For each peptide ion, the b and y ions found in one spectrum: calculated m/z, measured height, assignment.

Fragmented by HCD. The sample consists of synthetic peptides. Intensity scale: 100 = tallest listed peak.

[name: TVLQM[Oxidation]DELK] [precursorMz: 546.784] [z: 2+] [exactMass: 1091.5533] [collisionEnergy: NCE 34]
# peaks
mass=147.11, height=51 (y1)
mass=201.12, height=75 (b2)
mass=260.20, height=25 (y2)
mass=389.24, height=12 (y3)
mass=446.73, height=24 (y7^2)
mass=496.26, height=7 (y8^2)
mass=504.27, height=14 (y4)
mass=651.30, height=35 (y5)
mass=779.36, height=39 (y6)
mass=892.44, height=100 (y7)

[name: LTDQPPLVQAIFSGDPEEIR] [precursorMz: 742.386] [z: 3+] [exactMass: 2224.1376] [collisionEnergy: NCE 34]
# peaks
mass=175.12, height=15 (y1)
mass=215.14, height=9 (b2)
mass=288.20, height=15 (y2)
mass=330.17, height=4 (b3)
mass=417.25, height=6 (y3)
mass=458.22, height=9 (b4)
mass=546.29, height=3 (y4)
mass=555.28, height=4 (b5)
mass=643.34, height=100 (y5)
mass=652.33, height=2 (b6)
mass=758.37, height=5 (y6)
mass=765.41, height=18 (b7)
mass=815.39, height=23 (y7)
mass=864.48, height=14 (b8)
mass=884.47, height=2 (y16^2)
mass=902.42, height=36 (y8)
mass=992.54, height=7 (b9)
mass=1049.49, height=48 (y9)
mass=1063.58, height=13 (b10)
mass=1162.57, height=12 (y10)
mass=1233.61, height=7 (y11)

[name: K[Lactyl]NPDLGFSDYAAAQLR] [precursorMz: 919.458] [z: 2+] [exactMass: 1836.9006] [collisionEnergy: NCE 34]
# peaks
mass=175.12, height=21 (y1)
mass=288.20, height=7 (y2)
mass=315.17, height=63 (b2)
mass=412.22, height=4 (b3)
mass=416.26, height=9 (y3)
mass=487.30, height=13 (y4)
mass=527.25, height=7 (b4)
mass=558.34, height=18 (y5)
mass=629.37, height=19 (y6)
mass=640.33, height=2 (b5)
mass=762.38, height=12 (y14^2)
mass=792.44, height=52 (y7)
mass=907.46, height=21 (y8)
mass=994.50, height=66 (y9)
mass=1141.56, height=30 (y10)
mass=1198.59, height=100 (y11)
mass=1209.54, height=2 (b10)
mass=1311.67, height=39 (y12)
mass=1426.70, height=19 (y13)
mass=1523.75, height=69 (y14)
mass=1637.79, height=4 (y15)

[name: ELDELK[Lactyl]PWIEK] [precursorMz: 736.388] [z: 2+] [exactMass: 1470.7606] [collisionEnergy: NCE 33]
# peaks
mass=147.11, height=19 (y1)
mass=243.13, height=13 (b2)
mass=276.16, height=13 (y2)
mass=358.16, height=13 (b3)
mass=389.24, height=15 (y3)
mass=436.75, height=2 (y6^2)
mass=487.20, height=5 (b4)
mass=575.32, height=7 (y4)
mass=672.37, height=100 (y5)
mass=872.49, height=33 (y6)
mass=985.57, height=14 (y7)
mass=1114.61, height=6 (y8)
mass=1229.64, height=22 (y9)

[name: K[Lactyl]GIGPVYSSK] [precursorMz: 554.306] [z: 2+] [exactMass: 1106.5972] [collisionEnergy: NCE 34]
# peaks
mass=147.11, height=100 (y1)
mass=234.14, height=18 (y2)
mass=258.14, height=67 (b2)
mass=292.16, height=16 (y5^2)
mass=321.18, height=23 (y3)
mass=371.23, height=51 (b3)
mass=484.24, height=32 (y4)
mass=680.36, height=12 (y6)
mass=737.38, height=50 (y7)
mass=850.47, height=28 (y8)
mass=907.49, height=49 (y9)

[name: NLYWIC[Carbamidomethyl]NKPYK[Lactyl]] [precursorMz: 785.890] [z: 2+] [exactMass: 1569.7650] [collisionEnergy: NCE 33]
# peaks
mass=219.13, height=28 (y1)
mass=228.13, height=78 (b2)
mass=382.20, height=16 (y2)
mass=391.20, height=100 (b3)
mass=479.25, height=91 (y3)
mass=577.28, height=20 (b4)
mass=607.34, height=24 (y4)
mass=721.39, height=15 (y5)
mass=881.42, height=5 (y6)

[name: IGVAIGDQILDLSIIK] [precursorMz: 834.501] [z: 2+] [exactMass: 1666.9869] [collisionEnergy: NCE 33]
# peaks
mass=147.11, height=9 (y1)
mass=171.11, height=21 (b2)
mass=260.20, height=12 (y2)
mass=270.18, height=46 (b3)
mass=341.22, height=56 (b4)
mass=373.28, height=6 (y3)
mass=454.30, height=4 (b5)
mass=460.31, height=19 (y4)
mass=511.32, height=1 (b6)
mass=573.40, height=20 (y5)
mass=626.35, height=2 (b7)
mass=664.40, height=2 (y12^2)
mass=688.42, height=16 (y6)
mass=754.41, height=3 (b8)
mass=801.51, height=29 (y7)
mass=867.49, height=3 (b9)
mass=914.59, height=16 (y8)
mass=1042.65, height=11 (y9)
mass=1095.60, height=3 (b11)
mass=1157.68, height=15 (y10)
mass=1214.70, height=100 (y11)
mass=1327.78, height=30 (y12)
mass=1398.82, height=17 (y13)
mass=1497.89, height=1 (y14)
mass=1554.91, height=2 (y15)

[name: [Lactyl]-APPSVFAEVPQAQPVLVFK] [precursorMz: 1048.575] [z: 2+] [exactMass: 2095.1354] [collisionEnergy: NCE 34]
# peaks
mass=147.11, height=7 (y1)
mass=241.12, height=30 (b2)
mass=294.18, height=26 (y2)
mass=338.17, height=9 (b3)
mass=393.25, height=18 (y3)
mass=506.33, height=12 (y4)
mass=524.27, height=19 (b5)
mass=671.34, height=16 (b6)
mass=702.45, height=63 (y6)
mass=742.38, height=11 (b7)
mass=830.51, height=4 (y7)
mass=871.42, height=5 (b8)
mass=901.55, height=9 (y8)
mass=977.05, height=10 (y18^2)
mass=1126.66, height=100 (y10)
mass=1225.73, height=13 (y11)
mass=1354.77, height=9 (y12)
mass=1425.81, height=9 (y13)
mass=1572.88, height=12 (y14)
mass=1671.95, height=1 (y15)
mass=1856.03, height=2 (y17)

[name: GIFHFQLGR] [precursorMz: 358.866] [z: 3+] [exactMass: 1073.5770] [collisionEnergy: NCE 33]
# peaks
mass=171.11, height=6 (b2)
mass=173.12, height=5 (y3^2)
mass=175.12, height=20 (y1)
mass=232.14, height=12 (y2)
mass=345.22, height=11 (y3)
mass=379.21, height=28 (y6^2)
mass=452.74, height=2 (y7^2)
mass=473.28, height=28 (y4)
mass=620.35, height=100 (y5)
mass=757.41, height=6 (y6)

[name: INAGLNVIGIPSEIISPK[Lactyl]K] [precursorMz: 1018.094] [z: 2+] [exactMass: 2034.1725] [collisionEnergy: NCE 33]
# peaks
mass=147.11, height=12 (y1)
mass=228.13, height=20 (b2)
mass=299.17, height=4 (b3)
mass=347.23, height=9 (y2)
mass=356.19, height=19 (b4)
mass=444.28, height=52 (y3)
mass=469.28, height=7 (b5)
mass=531.31, height=37 (y4)
mass=583.32, height=8 (b6)
mass=644.40, height=12 (y5)
mass=682.39, height=17 (b7)
mass=757.48, height=8 (y6)
mass=795.47, height=5 (b8)
mass=852.49, height=5 (b9)
mass=1070.61, height=100 (y9)
mass=1183.69, height=7 (y10)
mass=1240.71, height=52 (y11)
mass=1353.80, height=40 (y12)
mass=1452.87, height=9 (y13)
mass=1566.91, height=13 (y14)

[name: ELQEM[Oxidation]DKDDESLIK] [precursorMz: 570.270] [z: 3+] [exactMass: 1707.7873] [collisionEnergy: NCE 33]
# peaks
mass=147.11, height=100 (y1)
mass=187.14, height=2 (y3^2)
mass=243.13, height=9 (b2)
mass=260.20, height=53 (y2)
mass=371.19, height=3 (b3)
mass=373.28, height=9 (y3)
mass=460.31, height=32 (y4)
mass=474.26, height=33 (y8^2)
mass=531.77, height=19 (y9^2)
mass=589.36, height=20 (y5)
mass=605.29, height=31 (y10^2)
mass=669.81, height=40 (y11^2)
mass=704.38, height=26 (y6)
mass=733.84, height=16 (y12^2)
mass=790.38, height=4 (y13^2)
mass=819.41, height=51 (y7)
mass=947.50, height=14 (y8)
mass=1062.53, height=13 (y9)
mass=1209.57, height=4 (y10)

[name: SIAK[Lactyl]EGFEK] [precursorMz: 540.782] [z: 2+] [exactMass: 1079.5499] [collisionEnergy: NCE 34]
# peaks
mass=147.11, height=13 (y1)
mass=201.12, height=31 (b2)
mass=272.16, height=20 (b3)
mass=276.16, height=6 (y2)
mass=405.21, height=4 (y6^2)
mass=423.22, height=5 (y3)
mass=440.72, height=4 (y7^2)
mass=472.28, height=1 (b4)
mass=480.25, height=24 (y4)
mass=609.29, height=35 (y5)
mass=809.40, height=24 (y6)
mass=880.44, height=100 (y7)
mass=993.53, height=1 (y8)

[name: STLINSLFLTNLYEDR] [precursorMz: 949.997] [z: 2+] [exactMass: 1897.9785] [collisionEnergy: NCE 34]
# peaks
mass=175.12, height=33 (y1)
mass=189.09, height=12 (b2)
mass=290.15, height=15 (y2)
mass=302.17, height=26 (b3)
mass=415.26, height=7 (b4)
mass=419.19, height=9 (y3)
mass=529.30, height=2 (b5)
mass=582.25, height=15 (y4)
mass=616.33, height=4 (b6)
mass=695.34, height=9 (y5)
mass=729.41, height=1 (b7)
mass=809.38, height=20 (y6)
mass=876.48, height=1 (b8)
mass=910.43, height=48 (y7)
mass=1023.51, height=54 (y8)
mass=1170.58, height=100 (y9)
mass=1283.66, height=32 (y10)
mass=1370.70, height=39 (y11)
mass=1484.74, height=66 (y12)
mass=1597.82, height=11 (y13)
mass=1710.91, height=1 (y14)

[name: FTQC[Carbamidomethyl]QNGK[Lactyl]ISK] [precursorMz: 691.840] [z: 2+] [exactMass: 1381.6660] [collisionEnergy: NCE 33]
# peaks
mass=147.11, height=51 (y1)
mass=234.14, height=100 (y2)
mass=249.12, height=30 (b2)
mass=347.23, height=60 (y3)
mass=377.18, height=10 (b3)
mass=547.34, height=13 (y4)
mass=604.37, height=94 (y5)